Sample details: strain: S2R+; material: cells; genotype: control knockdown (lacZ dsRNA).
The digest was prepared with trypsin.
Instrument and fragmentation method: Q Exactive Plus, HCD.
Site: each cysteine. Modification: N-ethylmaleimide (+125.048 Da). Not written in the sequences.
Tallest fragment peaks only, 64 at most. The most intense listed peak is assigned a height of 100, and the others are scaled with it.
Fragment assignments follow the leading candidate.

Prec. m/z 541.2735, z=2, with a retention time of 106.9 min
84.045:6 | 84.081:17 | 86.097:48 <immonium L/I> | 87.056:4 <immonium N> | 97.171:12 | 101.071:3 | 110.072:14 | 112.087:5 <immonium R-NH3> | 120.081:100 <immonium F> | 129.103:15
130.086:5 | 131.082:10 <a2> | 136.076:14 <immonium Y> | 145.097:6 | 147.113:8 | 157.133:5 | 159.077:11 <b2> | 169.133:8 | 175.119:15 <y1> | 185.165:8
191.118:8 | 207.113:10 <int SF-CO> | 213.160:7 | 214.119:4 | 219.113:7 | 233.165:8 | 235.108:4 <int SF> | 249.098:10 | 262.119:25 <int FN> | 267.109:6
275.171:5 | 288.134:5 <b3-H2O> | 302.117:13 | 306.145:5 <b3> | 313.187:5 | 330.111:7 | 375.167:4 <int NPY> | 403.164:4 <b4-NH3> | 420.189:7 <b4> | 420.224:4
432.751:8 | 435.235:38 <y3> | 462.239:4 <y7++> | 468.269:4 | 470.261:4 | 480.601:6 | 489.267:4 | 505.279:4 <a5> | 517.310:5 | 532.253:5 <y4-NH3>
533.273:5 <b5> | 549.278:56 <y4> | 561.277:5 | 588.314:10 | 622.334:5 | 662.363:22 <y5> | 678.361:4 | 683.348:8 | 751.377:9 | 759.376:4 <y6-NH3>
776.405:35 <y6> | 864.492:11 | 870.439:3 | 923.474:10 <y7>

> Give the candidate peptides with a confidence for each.
ASFNINPYR
Conf.: almost certain

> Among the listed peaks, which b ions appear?
b2, b3, b4 and b5.

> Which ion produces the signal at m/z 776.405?
m/z 776.405 corresponds to y6, i.e. the last 6 residues (NINPYR), charge 1+.